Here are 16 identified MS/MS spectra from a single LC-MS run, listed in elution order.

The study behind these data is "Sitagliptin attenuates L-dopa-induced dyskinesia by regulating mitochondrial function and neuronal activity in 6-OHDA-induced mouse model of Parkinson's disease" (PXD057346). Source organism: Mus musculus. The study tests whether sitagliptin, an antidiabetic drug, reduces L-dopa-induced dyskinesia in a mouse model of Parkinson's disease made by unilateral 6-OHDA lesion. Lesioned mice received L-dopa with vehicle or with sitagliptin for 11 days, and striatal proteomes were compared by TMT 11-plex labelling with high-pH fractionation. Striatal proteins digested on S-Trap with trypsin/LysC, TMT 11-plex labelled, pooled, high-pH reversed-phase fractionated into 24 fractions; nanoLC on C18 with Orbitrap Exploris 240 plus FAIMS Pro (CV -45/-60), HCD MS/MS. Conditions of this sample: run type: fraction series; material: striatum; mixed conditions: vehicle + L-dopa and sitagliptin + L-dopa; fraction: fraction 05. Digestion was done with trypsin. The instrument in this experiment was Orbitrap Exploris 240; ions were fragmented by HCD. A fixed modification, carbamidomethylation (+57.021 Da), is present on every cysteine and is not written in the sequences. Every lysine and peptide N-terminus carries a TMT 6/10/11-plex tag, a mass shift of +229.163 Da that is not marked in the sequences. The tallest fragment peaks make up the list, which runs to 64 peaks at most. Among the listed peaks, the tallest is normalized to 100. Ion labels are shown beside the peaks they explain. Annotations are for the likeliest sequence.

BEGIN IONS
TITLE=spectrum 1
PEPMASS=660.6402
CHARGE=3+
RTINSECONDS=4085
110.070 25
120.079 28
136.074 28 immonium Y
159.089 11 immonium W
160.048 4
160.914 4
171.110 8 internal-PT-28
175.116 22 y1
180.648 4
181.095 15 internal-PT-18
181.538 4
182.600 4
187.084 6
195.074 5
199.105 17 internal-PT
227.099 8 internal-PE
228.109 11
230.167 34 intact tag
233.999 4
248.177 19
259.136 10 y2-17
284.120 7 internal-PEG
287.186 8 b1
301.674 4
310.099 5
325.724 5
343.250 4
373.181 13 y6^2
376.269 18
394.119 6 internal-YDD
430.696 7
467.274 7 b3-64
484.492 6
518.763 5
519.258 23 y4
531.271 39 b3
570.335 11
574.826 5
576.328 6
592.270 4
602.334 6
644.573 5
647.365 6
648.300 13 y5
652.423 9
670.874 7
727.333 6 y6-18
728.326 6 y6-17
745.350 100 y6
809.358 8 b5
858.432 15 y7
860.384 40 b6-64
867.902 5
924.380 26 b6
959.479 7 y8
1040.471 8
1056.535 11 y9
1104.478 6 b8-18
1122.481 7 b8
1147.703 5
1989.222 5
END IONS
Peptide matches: {"GPM[Oxidation]YDDPTLPEGWTR": 0.99}

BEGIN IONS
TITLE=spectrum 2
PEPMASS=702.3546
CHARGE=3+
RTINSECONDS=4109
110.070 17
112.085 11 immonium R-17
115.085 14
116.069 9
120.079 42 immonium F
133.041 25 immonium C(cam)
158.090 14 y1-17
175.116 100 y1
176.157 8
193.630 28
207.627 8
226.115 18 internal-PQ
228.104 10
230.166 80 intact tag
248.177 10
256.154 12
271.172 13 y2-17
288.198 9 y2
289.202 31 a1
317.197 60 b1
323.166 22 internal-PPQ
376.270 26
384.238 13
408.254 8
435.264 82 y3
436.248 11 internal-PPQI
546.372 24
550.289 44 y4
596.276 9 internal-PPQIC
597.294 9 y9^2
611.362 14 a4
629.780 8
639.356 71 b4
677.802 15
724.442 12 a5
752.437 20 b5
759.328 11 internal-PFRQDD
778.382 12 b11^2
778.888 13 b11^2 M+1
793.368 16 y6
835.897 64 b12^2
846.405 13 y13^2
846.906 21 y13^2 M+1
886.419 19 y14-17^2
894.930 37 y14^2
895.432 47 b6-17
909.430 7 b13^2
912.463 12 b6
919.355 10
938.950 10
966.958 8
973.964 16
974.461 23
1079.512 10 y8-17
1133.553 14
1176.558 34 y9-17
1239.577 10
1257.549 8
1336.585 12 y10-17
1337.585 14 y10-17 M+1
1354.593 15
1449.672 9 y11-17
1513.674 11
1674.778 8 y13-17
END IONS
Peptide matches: {"SPPQICPFRQDDFLR": 0.99}

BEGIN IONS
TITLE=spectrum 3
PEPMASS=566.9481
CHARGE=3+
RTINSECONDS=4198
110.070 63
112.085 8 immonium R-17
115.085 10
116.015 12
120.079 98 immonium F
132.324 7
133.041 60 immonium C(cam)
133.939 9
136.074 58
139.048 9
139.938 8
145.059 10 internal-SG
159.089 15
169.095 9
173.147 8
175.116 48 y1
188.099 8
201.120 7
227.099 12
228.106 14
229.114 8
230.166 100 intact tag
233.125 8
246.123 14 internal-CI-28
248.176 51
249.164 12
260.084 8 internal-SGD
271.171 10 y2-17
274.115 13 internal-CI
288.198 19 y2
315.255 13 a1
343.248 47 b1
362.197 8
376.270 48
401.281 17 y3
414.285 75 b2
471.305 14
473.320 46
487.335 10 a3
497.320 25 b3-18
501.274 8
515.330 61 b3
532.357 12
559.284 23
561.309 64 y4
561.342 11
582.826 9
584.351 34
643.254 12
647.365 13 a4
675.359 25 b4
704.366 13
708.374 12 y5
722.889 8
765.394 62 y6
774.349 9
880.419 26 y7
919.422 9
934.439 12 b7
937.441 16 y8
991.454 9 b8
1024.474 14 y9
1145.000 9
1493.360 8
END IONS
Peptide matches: {"IATCSGDGFCIIR": 0.99}

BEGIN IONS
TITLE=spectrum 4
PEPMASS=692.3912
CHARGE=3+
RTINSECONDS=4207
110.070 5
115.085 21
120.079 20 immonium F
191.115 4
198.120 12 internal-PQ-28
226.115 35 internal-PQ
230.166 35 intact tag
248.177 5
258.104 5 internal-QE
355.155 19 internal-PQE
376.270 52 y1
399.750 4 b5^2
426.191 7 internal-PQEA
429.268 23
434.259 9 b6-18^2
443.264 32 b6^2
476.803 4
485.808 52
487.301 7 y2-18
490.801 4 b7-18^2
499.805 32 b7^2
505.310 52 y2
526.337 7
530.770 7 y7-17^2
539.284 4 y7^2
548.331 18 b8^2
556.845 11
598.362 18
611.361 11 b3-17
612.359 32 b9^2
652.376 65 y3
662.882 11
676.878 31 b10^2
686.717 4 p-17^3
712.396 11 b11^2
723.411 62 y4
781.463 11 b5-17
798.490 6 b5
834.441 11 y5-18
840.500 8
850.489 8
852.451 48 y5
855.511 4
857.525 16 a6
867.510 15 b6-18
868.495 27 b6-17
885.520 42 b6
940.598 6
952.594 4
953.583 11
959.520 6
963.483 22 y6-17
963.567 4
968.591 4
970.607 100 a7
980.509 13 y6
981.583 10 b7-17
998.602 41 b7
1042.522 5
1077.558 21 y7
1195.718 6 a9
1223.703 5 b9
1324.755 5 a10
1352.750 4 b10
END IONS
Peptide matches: {"IRELGSLPQEAFEK": 0.99}

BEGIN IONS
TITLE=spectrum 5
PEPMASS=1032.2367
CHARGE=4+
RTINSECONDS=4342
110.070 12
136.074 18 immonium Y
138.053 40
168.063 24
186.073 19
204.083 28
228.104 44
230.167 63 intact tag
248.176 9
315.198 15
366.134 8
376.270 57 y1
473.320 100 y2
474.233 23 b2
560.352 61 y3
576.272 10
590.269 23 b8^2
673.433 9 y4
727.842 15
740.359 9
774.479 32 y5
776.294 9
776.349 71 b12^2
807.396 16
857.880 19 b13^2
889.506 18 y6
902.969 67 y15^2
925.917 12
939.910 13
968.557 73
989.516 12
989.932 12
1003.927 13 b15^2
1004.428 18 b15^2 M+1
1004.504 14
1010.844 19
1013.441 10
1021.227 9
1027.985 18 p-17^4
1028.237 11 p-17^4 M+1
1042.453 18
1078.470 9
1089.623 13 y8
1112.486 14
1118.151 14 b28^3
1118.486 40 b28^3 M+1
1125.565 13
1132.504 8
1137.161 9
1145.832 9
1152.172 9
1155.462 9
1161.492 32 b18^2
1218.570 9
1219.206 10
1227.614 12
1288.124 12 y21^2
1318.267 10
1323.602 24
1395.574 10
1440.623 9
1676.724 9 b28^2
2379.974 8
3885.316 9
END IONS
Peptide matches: {"EDMTRSTELGSDYYELSDSRGSAQESLDTISPK": 0.90}

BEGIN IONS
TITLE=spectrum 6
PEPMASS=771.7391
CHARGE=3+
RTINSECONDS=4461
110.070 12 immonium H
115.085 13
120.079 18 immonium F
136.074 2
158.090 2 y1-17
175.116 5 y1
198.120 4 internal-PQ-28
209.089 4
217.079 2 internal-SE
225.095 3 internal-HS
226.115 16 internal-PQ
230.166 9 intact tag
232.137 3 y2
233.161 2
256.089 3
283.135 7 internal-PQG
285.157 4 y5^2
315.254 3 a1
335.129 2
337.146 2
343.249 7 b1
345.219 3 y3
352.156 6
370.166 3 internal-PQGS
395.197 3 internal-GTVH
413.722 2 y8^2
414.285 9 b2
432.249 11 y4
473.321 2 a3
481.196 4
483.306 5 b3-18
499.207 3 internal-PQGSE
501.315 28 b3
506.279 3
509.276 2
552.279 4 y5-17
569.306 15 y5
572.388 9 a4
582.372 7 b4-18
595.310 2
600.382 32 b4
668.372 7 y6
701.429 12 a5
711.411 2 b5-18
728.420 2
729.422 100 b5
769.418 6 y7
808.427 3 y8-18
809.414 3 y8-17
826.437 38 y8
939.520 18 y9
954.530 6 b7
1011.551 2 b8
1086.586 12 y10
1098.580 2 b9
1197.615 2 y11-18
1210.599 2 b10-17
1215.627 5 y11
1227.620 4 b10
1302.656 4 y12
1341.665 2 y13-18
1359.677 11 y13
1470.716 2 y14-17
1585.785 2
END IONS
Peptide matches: {"LASVEPQGSEFLGTVHSLGR": 0.99}

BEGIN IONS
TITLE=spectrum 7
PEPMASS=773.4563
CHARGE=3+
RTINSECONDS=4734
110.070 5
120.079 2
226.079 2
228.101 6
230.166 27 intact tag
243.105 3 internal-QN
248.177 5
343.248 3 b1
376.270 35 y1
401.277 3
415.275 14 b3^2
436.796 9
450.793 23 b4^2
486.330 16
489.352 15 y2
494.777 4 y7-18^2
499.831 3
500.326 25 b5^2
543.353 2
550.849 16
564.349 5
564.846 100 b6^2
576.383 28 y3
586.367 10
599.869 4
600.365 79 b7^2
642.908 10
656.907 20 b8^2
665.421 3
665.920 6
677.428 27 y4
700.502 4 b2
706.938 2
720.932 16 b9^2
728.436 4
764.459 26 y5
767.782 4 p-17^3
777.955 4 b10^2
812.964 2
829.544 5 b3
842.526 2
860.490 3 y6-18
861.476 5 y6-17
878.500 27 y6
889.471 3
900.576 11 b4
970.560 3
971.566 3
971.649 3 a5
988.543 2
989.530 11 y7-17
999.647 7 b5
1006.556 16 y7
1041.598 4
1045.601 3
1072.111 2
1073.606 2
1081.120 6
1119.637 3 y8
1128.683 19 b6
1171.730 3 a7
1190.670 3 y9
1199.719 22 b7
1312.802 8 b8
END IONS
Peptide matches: {"LKEAVEAIQNSTSIK": 0.99}

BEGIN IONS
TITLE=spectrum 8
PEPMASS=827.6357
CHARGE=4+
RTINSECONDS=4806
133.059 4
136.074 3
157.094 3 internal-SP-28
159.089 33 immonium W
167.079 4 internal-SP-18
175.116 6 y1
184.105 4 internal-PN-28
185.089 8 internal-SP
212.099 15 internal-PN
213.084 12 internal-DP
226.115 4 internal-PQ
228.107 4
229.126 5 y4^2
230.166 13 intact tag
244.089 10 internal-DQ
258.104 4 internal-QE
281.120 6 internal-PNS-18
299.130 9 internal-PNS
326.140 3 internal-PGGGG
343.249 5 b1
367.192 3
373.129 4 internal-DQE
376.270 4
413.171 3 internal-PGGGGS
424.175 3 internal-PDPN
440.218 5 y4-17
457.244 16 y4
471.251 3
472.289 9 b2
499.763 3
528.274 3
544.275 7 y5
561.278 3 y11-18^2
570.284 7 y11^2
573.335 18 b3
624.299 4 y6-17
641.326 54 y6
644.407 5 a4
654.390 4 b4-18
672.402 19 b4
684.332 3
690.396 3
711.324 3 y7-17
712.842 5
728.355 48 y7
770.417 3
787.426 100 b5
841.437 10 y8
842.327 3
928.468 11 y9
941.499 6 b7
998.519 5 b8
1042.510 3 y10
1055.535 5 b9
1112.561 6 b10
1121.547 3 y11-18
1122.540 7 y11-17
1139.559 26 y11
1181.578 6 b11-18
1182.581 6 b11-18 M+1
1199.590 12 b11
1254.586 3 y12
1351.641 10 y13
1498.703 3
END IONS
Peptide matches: {"LETVDPGGGGSWGADQEAPDPNSLSPSPQGR": 0.99}

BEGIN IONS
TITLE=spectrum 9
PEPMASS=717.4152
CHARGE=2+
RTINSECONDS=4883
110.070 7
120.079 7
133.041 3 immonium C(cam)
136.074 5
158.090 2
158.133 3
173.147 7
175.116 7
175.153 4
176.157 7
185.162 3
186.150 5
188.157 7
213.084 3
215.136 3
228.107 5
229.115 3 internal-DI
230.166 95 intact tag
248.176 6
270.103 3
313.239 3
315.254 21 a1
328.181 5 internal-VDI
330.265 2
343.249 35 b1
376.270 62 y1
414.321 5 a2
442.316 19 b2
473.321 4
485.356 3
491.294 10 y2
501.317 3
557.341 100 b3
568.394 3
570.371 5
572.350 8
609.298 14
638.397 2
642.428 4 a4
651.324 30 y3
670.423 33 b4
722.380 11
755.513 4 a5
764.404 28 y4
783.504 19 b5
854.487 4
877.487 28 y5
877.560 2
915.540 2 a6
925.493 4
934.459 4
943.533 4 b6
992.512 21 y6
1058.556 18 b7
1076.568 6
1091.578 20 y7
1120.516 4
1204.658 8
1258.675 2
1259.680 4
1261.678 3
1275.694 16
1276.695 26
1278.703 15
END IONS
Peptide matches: {"LVDIICDK": 0.99}

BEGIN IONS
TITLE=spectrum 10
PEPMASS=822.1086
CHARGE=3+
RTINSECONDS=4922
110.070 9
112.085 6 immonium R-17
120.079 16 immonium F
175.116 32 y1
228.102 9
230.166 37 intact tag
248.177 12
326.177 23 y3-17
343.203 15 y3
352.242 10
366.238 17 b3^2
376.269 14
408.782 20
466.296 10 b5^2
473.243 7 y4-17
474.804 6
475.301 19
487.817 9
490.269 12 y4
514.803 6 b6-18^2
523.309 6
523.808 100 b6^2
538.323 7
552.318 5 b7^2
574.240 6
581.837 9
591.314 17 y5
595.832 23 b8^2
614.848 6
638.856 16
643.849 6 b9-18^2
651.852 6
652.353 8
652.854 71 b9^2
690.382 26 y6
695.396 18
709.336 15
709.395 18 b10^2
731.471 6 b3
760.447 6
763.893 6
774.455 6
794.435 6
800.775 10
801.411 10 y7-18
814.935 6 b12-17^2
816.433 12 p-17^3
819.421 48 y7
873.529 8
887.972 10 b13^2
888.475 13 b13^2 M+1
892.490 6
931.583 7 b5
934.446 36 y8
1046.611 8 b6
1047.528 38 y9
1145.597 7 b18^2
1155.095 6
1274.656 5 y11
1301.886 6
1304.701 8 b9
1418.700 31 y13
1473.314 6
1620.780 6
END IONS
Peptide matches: {"KGSISDGSNILDEVTFPAR": 0.99}

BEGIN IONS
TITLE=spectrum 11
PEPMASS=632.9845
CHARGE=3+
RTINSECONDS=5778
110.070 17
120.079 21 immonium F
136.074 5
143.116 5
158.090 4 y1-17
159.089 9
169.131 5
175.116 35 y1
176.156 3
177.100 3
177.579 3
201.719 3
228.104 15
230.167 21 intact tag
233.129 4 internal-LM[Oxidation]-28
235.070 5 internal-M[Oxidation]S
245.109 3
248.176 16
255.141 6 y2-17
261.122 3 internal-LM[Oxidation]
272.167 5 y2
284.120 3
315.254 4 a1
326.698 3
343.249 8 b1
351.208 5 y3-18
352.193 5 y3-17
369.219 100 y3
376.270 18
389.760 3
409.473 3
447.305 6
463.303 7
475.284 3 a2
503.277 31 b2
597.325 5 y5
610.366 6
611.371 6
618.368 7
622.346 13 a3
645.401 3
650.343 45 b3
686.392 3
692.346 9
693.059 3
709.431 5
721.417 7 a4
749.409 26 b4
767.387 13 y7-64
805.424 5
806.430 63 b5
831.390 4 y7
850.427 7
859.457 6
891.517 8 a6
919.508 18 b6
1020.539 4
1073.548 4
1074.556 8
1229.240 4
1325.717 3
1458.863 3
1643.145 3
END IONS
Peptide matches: {"LCFVGLM[Oxidation]SM[Oxidation]IDPPR": 0.99}

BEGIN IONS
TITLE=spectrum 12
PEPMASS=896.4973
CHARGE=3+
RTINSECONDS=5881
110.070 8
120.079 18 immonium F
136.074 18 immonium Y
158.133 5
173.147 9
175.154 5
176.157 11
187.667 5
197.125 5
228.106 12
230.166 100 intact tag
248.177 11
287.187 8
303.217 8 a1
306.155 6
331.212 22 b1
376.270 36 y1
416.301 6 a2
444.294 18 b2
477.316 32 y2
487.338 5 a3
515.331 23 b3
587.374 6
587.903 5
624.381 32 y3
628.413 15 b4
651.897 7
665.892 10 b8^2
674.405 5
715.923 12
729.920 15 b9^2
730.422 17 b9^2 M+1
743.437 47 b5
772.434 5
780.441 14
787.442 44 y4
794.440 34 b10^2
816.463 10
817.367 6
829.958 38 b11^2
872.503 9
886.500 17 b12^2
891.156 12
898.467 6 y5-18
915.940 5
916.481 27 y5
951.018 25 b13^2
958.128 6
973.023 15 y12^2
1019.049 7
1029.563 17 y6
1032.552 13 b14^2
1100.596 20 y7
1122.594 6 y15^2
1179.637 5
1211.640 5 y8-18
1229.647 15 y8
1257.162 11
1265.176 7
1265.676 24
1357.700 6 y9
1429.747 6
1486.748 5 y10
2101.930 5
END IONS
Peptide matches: {"TLALDKTEQEALEYFTK": 0.99}

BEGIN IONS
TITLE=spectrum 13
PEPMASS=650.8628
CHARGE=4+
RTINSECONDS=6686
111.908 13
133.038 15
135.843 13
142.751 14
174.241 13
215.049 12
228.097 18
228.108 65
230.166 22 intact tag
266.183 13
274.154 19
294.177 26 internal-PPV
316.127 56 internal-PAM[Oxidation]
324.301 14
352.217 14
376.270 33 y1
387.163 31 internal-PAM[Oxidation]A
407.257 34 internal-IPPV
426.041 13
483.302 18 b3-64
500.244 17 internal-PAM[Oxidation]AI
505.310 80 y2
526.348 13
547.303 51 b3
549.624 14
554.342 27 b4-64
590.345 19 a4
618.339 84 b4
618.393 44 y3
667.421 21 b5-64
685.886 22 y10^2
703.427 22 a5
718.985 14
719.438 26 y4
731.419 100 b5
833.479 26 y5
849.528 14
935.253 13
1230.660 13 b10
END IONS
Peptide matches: {"IGM[Oxidation]AIPAM[Oxidation]AIPPVIMNTLEK": 0.90}

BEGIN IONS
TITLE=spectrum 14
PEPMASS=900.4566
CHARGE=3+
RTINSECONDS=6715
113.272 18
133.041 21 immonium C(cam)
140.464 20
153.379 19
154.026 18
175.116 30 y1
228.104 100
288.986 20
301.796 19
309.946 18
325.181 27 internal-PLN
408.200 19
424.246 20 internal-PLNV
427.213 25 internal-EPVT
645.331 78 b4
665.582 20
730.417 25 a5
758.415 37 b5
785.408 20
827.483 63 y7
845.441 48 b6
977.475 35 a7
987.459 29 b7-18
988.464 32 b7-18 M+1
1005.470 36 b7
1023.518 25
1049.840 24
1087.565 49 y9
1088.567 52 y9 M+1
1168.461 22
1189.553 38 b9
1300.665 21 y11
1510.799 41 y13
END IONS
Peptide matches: {"SVDNLSCPSPLNVMEPVTELIR": 0.90}

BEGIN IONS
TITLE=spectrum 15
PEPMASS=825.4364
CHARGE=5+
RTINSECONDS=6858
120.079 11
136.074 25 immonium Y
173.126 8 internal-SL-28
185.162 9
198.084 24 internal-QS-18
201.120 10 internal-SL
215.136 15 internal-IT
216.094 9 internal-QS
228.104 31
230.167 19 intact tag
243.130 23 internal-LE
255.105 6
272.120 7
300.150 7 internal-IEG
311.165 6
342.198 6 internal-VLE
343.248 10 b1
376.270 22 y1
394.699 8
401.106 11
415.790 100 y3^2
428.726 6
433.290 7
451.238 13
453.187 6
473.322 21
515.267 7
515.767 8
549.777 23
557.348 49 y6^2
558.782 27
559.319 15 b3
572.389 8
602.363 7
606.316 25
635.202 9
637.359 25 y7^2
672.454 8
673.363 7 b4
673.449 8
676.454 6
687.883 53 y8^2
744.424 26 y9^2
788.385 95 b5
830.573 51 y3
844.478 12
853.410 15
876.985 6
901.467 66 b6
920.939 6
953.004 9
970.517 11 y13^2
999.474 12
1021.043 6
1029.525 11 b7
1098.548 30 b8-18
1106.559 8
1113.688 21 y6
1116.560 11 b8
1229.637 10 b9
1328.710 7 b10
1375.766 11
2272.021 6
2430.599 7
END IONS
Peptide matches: {"ITDNDIQSLVLEIEGTNVSTTYITCPADPKK": 0.99}

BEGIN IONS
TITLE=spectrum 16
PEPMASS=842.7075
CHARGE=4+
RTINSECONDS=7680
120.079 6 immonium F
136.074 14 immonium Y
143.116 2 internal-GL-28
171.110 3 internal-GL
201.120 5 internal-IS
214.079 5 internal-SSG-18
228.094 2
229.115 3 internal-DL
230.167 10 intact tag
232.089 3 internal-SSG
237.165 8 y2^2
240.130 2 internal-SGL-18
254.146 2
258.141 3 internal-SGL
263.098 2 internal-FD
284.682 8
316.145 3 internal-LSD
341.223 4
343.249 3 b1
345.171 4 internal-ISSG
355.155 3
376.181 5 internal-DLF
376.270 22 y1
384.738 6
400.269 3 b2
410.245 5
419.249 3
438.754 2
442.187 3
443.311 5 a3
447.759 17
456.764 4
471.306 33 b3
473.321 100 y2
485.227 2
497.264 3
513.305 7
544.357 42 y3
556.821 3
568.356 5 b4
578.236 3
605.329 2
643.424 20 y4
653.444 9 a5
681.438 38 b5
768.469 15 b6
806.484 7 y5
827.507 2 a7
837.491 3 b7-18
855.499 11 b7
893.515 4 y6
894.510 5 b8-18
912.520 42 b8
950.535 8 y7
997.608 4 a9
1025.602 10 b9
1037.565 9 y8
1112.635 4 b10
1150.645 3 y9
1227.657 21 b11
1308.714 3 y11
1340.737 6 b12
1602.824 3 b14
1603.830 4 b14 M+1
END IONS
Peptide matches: {"LGAPISSGLSDLFDLTSGVGTLSGSYVAPK": 0.99}